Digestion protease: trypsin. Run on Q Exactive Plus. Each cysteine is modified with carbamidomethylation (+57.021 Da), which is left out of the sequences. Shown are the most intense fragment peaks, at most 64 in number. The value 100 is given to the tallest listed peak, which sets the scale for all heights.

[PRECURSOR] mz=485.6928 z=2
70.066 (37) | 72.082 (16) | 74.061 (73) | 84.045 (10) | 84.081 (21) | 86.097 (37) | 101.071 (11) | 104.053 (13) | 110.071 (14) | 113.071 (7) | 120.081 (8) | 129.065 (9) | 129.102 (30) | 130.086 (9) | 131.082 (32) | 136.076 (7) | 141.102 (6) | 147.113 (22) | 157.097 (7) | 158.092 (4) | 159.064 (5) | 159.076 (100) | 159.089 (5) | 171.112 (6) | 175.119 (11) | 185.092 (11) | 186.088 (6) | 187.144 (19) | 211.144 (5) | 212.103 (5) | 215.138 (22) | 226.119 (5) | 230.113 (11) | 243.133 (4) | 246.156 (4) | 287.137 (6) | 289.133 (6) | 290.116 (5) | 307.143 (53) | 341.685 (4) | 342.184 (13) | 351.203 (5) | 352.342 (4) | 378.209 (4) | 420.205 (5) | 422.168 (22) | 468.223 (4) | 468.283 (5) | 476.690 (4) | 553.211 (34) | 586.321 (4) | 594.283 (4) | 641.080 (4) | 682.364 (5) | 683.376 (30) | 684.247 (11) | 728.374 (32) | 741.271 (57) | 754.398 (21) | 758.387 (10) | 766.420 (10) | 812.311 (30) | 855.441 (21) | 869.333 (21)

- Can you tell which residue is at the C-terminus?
  Lysine, i.e. K.

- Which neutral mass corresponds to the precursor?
  969.371 Da. Working: subtract the proton mass 1.00728 from the m/z, then multiply by 2.

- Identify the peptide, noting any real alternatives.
  1. TGAGMMDCK [0.99]

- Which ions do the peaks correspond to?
  74.061 (a(1)), 84.081 (Imm-K-17), 101.071 (GA-28 internal), 104.053 (Imm-M), 129.065 (GA internal), 129.102 (y(1)-18), 130.086 (y(1)-17), 131.082 (a(2)), 147.113 (y(1)), 159.076 (b(2)), 186.088 (GAG internal), 212.103 (b(3)-18), 230.113 (b(3)), 287.137 (b(4)), 289.133 (y(2)-18), 290.116 (y(2)-17), 307.143 (y(2)), 422.168 (y(3)), 476.690 (parent-18(2+)), 553.211 (y(4)), 684.247 (y(5)), 741.271 (y(6)), 812.311 (y(7)), 869.333 (y(8))

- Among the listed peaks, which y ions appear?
  y1, y2, y3, y4, y5, y6, y7 and y8.

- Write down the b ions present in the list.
  b2, b3 and b4.

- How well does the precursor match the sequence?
  The calculated m/z comes out at 485.6932, for an error of -0.8 ppm.

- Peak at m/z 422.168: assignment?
  Ion: y(3). m/z: 422.168. Corresponds to the last 3 residues (DCK), charge 1+.